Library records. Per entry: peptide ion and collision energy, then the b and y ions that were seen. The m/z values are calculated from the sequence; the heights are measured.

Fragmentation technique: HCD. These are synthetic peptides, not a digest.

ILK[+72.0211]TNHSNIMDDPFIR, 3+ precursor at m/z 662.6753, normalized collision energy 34
(175.119,24)[y1] (227.175,9)[b2] (266.666,2)[y4(2+)] (288.203,4)[y2] (427.292,5)[b3]
(435.271,2)[y3] (490.762,3)[b8(2+)] (532.324,100)[y4] (647.351,13)[y5] (672.822,6)[y11(2+)]
(729.843,2)[y12(2+)] (762.378,14)[y6] (780.367,2)[y13(2+)] (866.473,7)[b7] (880.425,12)[y14(2+)]
(893.419,17)[y7] (936.967,5)[y15(2+)] (980.516,12)[b8] (1006.503,5)[y8] (1093.600,3)[b9]
(1120.546,9)[y9] (1207.578,12)[y10] (1224.641,2)[b10] (1344.636,3)[y11] (1458.679,1)[y12]

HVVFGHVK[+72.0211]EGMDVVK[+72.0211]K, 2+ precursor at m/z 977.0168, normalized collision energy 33
(147.113,18)[y1] (237.135,61)[b2] (336.203,39)[b3] (347.229,100)[y2] (446.297,31)[y3]
(540.293,19)[b5] (647.324,12)[b11(2+)] (677.352,28)[b6] (704.838,92)[b12(2+)] (754.372,31)[b13(2+)]
(776.420,32)[b7] (858.953,27)[y14(2+)] (1177.613,19)[y9] (1276.682,13)[y10] (1408.668,36)[b12]
(1470.762,21)[y12] (1507.736,16)[b13] (1606.805,34)[b14] (1617.830,16)[y13] (1716.899,14)[y14]

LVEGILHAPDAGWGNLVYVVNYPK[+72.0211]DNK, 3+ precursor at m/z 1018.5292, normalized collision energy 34
(147.113,3)[y1] (213.160,15)[b2] (261.156,9)[y2] (342.202,2)[b3] (376.183,10)[y3]
(399.224,7)[b4] (512.308,6)[b5] (576.299,5)[y4] (587.317,1)[b12(2+)] (625.392,3)[b6]
(656.333,12)[y10(2+)] (673.352,100)[y5] (680.356,5)[b13(2+)] (708.867,9)[b14(2+)] (762.451,11)[b7]
(765.889,16)[b15(2+)] (822.431,25)[b16(2+)] (833.488,23)[b8] (836.415,29)[y6] (871.965,2)[b17(2+)]
(950.458,32)[y7] (953.497,1)[b18(2+)] (1045.568,7)[b10] (1049.526,34)[y8] (1116.605,9)[b11]
(1148.595,21)[y9] (1173.626,21)[b12] (1311.658,35)[y10] (1359.706,8)[b13] (1410.726,10)[y11]
(1416.727,6)[b14] (1523.810,1)[y12] (1530.770,12)[b15] (1643.854,4)[b16] (1742.922,4)[b17]
(1905.986,1)[b18]